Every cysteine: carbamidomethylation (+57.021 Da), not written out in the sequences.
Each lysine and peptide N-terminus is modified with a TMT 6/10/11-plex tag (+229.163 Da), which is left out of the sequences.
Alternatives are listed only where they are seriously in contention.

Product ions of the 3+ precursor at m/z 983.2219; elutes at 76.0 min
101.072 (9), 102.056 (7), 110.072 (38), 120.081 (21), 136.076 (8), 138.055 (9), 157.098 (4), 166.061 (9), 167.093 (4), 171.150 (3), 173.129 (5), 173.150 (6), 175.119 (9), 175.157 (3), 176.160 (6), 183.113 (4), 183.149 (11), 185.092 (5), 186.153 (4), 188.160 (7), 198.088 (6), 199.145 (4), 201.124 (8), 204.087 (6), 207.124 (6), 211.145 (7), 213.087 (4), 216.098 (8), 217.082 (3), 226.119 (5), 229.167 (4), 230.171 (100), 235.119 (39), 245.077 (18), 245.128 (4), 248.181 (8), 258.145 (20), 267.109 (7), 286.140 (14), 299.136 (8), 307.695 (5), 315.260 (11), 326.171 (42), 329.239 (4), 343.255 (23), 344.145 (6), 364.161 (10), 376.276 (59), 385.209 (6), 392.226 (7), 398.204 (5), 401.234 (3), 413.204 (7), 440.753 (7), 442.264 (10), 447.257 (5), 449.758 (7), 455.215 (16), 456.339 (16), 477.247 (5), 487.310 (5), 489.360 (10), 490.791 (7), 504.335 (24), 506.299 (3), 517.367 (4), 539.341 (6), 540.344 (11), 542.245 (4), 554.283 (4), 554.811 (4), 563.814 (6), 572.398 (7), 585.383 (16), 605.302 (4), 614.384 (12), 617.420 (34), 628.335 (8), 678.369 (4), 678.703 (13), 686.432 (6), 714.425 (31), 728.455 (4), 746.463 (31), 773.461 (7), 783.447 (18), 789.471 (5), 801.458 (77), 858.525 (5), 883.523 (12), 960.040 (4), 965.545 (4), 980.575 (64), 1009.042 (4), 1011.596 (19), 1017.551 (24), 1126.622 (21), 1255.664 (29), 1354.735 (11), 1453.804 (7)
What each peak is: 230.171 [intact tag], 801.458 [b5], 980.575 [y6], 376.276 [y1], 326.171 [int. PID], 235.119 [int. PH], 110.072 [imm(H)], 617.420 [y3], 714.425 [b4], 746.463 [y4], 1255.664 [b9], 504.335 [y2], 343.255 [b1], 1126.622 [b8], 1011.596 [b7], 245.077 [int. DE], 783.447 [b5-H2O], 585.383 [b3], 456.339 [b2], 455.215 [int. PIDE], 883.523 [y5], 315.260 [a1], 1354.735 [b10], 183.149 [int. PI-CO], 442.264 [y5++], 364.161 [int. PHE], 101.072 [imm(Q)], 201.124 [int. VT], 216.098 [int. TN], 1453.804 [b11], 490.791 [y6++], 102.056 [imm(E)], 267.109 [int. HE], 211.145 [int. PI], 413.204 [int. SPID], 773.461 [a5], 198.088 [int. TN-H2O], 207.124 [int. PH-CO], 344.145 [int. DEV], 686.432 [a4], 487.310 [y2-NH3], 477.247 [int. PHEL], 173.129 [int. VT-CO], 185.092 [int. SP], 554.283 [int. PIDEV], 728.455 [y4-H2O], 199.145 [int. VV], 183.113 [int. VT-H2O], 157.098 [int. SP-CO], 605.302 [int. PHELQ], 217.082 [int. ES], 171.150 [int. VV-CO]
Peptide candidates:
#1 LIEESPIDEVVVTNTVPHELQK (99%)
Modified residues: only the fixed ones | Formula: C126[13C]8H221N29[15N]2O42 | Calculated mass: 2946.6319 Da | Intensity explained: 73% | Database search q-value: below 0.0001 | Species: Mus musculus | Stretches of unproven order: P6-I7, V12-V16

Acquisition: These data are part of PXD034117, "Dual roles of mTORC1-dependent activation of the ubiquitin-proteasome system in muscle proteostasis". Sample species: Mus musculus. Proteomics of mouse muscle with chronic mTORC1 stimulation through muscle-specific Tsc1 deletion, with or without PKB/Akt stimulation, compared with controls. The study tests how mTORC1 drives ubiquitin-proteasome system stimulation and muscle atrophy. Sample details: material: skeletal muscle. Digested with trypsin. The mass spectrometer was Q Exactive HF.